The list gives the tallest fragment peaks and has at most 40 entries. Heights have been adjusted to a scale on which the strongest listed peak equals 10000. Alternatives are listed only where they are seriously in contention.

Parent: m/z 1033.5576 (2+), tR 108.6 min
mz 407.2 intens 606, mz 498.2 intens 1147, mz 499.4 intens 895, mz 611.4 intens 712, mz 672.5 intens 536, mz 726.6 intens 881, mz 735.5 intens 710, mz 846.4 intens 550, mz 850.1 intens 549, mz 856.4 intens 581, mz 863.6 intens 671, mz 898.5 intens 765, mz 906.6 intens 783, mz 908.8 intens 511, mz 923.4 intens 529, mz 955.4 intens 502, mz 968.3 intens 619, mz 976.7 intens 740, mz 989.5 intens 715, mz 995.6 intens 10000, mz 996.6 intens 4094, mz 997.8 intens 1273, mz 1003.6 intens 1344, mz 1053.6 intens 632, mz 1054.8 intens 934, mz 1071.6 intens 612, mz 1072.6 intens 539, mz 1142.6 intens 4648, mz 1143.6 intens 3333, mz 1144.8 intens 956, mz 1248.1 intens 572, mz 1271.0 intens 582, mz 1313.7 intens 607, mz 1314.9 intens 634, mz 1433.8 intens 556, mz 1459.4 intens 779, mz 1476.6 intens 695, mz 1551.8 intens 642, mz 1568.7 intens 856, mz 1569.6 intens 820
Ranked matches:
  ELLSFYK[Carbamyl]FPGDDIPIIR (strong, 90%)
Elemental formula: C98H148N22O27 | Calculated mass: 2065.0884 Da | Backbone bonds with an ion: 7 of 16 | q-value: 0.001 | Neutral mass: 2065.101 Da
Fragment matches:
498.2: y4 or y9²⁺
611.4: y5
726.6: y6
735.5: b6-H2O
898.5: y8
906.6: b7-H2O
995.6: y9
996.6: y9 isotope
1053.6: b8-H2O
1071.6: b8
1142.6: y10
1143.6: y10 isotope
1313.7: y11
1551.8: b13-NH3
1568.7: b13
1569.6: b13 isotope

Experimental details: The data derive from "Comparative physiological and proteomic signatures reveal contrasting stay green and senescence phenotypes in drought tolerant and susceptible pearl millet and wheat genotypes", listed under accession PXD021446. Species in the dataset: Triticum aestivum and [Pennisetum] glaucum subsp. monodii. Experimental condition: extract: total protein, SDS-PAGE pre-fractionated, in-gel tryptic digest. The sample was digested using trypsin. Instrument: LTQ Orbitrap Elite, CID. Expect fragment mass errors of up to 0.5 m/z.